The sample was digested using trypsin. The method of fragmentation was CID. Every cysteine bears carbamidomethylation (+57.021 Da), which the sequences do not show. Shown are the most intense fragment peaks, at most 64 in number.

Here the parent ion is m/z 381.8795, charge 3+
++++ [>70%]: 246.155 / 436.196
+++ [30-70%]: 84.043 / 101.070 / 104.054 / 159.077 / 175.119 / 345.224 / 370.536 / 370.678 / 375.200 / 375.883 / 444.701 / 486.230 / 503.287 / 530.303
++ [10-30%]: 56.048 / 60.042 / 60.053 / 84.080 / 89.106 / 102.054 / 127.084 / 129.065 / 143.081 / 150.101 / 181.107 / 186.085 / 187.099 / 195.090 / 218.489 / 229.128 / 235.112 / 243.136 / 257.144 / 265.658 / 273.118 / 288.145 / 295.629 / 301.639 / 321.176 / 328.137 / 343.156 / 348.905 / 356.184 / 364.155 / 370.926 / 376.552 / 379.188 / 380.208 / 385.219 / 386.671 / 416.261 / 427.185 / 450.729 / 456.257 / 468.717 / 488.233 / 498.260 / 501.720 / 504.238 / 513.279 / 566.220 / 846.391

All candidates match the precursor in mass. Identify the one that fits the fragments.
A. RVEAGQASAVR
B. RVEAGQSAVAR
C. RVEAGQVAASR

(B)
Looking at matched b and y ions, we get 9 for A, 11 for B and 8 for C.

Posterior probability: 99%
Fragment annotation:
immonium E-H2O: 84.04
immonium Q: 101.07
immonium E: 102.05
y1+: 175.12
y2-NH3+: 229.13
y2+: 246.16
b5++: 257.14
internal-GQS: 273.12
b6++: 321.18
y3+: 345.22
precursor-H2O+++: 375.88
y8++: 380.21
b3+: 385.22
y4+: 416.26
b4+: 456.26
y5+: 503.29
b5+: 513.28